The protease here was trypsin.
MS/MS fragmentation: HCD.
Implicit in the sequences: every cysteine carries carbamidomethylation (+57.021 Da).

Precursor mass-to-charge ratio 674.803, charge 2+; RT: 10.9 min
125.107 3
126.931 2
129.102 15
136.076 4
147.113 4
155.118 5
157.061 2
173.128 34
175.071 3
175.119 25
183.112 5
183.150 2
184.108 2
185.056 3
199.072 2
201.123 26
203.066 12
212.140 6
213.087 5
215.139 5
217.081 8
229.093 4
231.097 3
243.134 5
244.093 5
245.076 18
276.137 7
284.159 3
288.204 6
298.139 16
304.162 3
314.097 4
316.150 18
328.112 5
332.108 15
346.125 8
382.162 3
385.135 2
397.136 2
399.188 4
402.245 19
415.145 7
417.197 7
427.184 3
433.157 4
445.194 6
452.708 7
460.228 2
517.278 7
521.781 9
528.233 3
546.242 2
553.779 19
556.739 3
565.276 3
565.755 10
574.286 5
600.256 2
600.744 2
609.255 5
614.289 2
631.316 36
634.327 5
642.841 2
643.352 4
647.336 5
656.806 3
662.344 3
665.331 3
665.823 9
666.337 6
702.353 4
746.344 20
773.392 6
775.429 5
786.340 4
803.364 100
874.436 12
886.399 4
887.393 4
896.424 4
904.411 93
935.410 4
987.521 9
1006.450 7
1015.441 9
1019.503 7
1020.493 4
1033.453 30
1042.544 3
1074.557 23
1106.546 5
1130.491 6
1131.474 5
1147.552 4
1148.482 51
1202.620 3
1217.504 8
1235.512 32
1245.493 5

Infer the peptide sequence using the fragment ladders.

The precursor, m/z 674.803 with charge state 2+, has neutral mass 1347.591 Da.

y ladder as read from the C-terminus, with water plus a proton (19.018) as the base:
y1 175.119: +156.101 = R
y2 288.204: +113.085 = L/I
y3 402.245: +114.041 = N
y4 517.278: +115.033 = D
y5 631.316: +114.038 = N
y6 746.344: +115.028 = D
y7 803.364: +57.020 = G
y8 904.411: +101.047 = T
y9 1033.453: +129.042 = E
y10 1148.482: +115.029 = D
y11 1235.512: +87.030 = S
MH+ minus the last y ion: 113.09 = L/I

b series, N-terminal residue first, counted from a proton (1.007):
b2 201.123: +200.116 = a gap that may be L/I + S, or T + V (this step gives no order)
b3 316.150: +115.027 = D
b4 445.194: +129.044 = E
b5 546.242: +101.048 = T

LSDETGDNDNIR matches; calculated mass 1347.590 Da. The masses do not tell L from I, so that choice is not read from the ladders.

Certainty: secure, 99%
Fragment assignments: a2 = 173.128, SD-CO internal = 175.071, y1 = 175.119, b2-H2O = 183.112, SD-H2O internal = 185.056, b2 = 201.123, SD internal = 203.066, ET-H2O internal = 213.087, DE-CO internal = 217.081, ET internal = 231.097, DE internal = 245.076, y2 = 288.204, b3-H2O = 298.139, SDE-H2O internal = 314.097, b3 = 316.150, DET-H2O internal = 328.112, SDE internal = 332.108, DET internal = 346.125, y3 = 402.245, a4 = 417.197, b4-H2O = 427.184, SDET internal = 433.157, b4 = 445.194, y8++ = 452.708, y4 = 517.278, b5-H2O = 528.233, b5 = 546.242, y11-H2O++ = 609.255, y5-NH3 = 614.289, y5 = 631.316, y6 = 746.344, y7-NH3 = 786.340, y7 = 803.364, y8-H2O = 886.399, y8-NH3 = 887.393, y8 = 904.411, y9-H2O = 1015.441, y9 = 1033.453, y10 = 1148.482, y11-H2O = 1217.504, y11 = 1235.512
Probable co-eluting peptide: SLQDEKETIER (2+, m/z 674.34): y2 = 304.162, y5 = 647.336, y6 = 775.429, y8 = 1019.503, y9 = 1147.552